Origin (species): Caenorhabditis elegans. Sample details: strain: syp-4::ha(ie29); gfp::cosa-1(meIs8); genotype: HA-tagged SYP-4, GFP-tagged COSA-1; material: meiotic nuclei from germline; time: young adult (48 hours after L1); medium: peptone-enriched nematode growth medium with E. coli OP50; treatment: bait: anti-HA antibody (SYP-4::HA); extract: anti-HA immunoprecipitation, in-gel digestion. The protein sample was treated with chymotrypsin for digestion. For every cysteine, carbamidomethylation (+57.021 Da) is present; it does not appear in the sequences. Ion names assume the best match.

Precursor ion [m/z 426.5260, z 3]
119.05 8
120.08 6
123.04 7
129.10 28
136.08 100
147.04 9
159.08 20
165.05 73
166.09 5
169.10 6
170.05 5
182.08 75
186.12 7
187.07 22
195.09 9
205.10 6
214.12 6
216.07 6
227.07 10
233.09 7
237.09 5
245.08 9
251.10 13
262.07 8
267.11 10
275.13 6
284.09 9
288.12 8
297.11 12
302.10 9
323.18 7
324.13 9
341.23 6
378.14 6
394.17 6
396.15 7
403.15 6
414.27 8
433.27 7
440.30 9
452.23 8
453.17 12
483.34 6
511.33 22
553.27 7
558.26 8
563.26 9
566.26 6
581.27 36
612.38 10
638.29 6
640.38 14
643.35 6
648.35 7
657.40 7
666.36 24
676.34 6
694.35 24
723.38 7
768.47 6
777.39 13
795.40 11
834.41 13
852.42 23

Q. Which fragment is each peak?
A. 182.08 (y1 +Y), 297.11 (y2 +D), 186.12 (b2 +KG), 323.18 (b3 +H), 452.23 (b4 +E), 581.27 (b5 +E), 694.35 (b6 +L), 795.40 (b7 +T), 852.42 (b8 +G), 169.10 (b2-NH3), 563.26 (b5-H2O), 676.34 (b6-H2O), 777.39 (b7-H2O), 834.41 (b8-H2O), 553.27 (a5), 666.36 (a6), 159.08 (internal TG), 187.07 (internal GE), 195.09 (internal GH), 227.07 (internal ED-H2O), 245.08 (internal ED), 267.11 (internal HE), 284.09 (internal GED-H2O), 288.12 (internal TGE), 302.10 (internal GED), 324.13 (internal GHE), 378.14 (internal HEE-H2O), 396.15 (internal HEE), 403.15 (internal TGED), 453.17 (internal GHEE), 136.08 (imm. Y)

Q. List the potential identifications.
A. KGHEELTGEDY (very strong, 99%)

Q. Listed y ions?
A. y1 and y2.